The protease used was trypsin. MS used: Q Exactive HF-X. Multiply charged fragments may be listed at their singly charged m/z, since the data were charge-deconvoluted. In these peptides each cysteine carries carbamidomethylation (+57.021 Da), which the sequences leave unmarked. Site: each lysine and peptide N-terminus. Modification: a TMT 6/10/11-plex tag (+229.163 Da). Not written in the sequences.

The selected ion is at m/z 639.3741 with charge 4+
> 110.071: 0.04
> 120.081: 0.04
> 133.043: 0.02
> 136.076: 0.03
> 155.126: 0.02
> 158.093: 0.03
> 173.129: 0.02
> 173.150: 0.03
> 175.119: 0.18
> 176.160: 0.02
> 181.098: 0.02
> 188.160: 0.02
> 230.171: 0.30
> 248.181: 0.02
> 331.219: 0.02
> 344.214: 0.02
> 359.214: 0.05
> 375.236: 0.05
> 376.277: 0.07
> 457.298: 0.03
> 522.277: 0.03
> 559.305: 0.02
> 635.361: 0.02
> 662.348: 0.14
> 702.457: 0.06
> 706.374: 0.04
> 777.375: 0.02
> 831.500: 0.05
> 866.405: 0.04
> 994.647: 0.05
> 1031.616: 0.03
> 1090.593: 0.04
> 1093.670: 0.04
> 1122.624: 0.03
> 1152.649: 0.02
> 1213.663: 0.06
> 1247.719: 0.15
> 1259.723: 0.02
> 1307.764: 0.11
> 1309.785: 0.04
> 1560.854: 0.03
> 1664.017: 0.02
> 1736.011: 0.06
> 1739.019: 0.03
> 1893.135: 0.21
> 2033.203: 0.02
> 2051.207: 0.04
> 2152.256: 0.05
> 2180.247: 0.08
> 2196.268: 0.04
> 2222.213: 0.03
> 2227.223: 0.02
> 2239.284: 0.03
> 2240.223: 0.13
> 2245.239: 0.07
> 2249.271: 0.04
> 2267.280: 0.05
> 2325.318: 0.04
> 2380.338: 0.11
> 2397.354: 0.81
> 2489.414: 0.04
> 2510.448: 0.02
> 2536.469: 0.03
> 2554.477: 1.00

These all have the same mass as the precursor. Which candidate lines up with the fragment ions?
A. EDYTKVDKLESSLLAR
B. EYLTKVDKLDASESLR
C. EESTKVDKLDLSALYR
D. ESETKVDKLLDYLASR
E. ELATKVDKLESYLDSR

EYLTKVDKLDASESLR, labeled B. Match counts for b and y ions: 4 for A, 16 for B, 6 for C, 5 for D and 4 for E.

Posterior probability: 0.99
Fragment annotation: 2554.477 precursor, 230.171 cleaved tag, 1893.135 b(10), 175.119 y(1), 1247.719 y(9), 662.348 y(6), 1307.764 b(7), 2180.247 b(13), 375.236 y(3), 359.214 b(1), 2152.256 a(13), 2267.280 b(14), 2196.268 y(15), 2051.207 b(12), 2249.271 b(14)-H2O, 1093.670 b(5), 158.093 y(1)-NH3, 136.076 Y immonium, 522.277 b(2), 2239.284 a(14), 331.219 a(1), 777.375 y(7), 635.361 b(3), 2033.203 y(14)